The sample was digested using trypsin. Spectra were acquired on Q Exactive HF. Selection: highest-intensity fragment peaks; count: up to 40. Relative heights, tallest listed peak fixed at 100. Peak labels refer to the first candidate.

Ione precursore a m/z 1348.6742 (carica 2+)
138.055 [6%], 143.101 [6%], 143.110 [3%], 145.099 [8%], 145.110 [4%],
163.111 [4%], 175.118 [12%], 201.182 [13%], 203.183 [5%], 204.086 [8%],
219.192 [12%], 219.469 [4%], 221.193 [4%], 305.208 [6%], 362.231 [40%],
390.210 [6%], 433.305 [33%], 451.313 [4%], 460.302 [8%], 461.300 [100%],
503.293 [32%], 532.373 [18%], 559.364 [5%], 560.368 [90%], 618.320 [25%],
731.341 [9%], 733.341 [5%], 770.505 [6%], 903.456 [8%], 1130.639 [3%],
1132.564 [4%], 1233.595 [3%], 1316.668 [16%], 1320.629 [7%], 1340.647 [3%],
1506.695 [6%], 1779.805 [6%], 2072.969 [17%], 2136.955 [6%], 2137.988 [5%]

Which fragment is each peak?
mz,ion
175.118,y1
362.231,b1
390.210,y3
433.305,a2
461.300,b2
503.293,y4
532.373,a3
560.368,b3
618.320,y5
733.341,y6
770.505,b5
903.456,y8
1132.564,y10
1233.595,y11
1316.668,parent-CH4SO++
1320.629,y12
1506.695,y14
1779.805,y17
2072.969,y20-CH4SO
2136.955,y20

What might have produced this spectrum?
(itraq8)-GVVPLM(ox)GSEGESTTQGLDDLSQR
Confidence: very high